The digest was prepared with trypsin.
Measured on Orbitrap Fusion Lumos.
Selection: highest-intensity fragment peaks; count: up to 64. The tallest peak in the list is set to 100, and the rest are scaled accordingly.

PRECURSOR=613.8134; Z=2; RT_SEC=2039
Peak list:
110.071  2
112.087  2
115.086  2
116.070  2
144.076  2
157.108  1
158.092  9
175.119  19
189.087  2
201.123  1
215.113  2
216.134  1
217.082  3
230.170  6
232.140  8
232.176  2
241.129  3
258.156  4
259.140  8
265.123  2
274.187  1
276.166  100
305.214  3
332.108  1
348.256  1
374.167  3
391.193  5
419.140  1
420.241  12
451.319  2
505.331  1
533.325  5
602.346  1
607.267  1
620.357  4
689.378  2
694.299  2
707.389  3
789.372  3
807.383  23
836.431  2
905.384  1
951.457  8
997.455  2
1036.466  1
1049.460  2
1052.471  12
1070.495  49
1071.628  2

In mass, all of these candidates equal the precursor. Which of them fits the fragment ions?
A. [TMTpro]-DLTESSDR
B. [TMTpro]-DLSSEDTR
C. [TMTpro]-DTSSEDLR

B
Matched b and y ions per candidate: 5 for A, 12 for B and 3 for C.

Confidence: 99%
Peak annotations:
y2	276.166
y7	807.383
y1	175.119
b1	420.241
y1-NH3	158.092
y2-NH3	259.140
b6	951.457
y3	391.193
b2	533.325
b3	620.357
y2-H2O	258.156
whole tag	305.214
b4	707.389
int. SE	217.082
y7-H2O	789.372
y3-NH3	374.167
y6	694.299
imm. R-NH3	112.087
b4-H2O	689.378
int. SE-CO	189.087
b5	836.431
y5	607.267
int. SED	332.108
y1-H2O	157.108
b3-H2O	602.346
int. LS	201.123
int. SSED	419.140
a2	505.331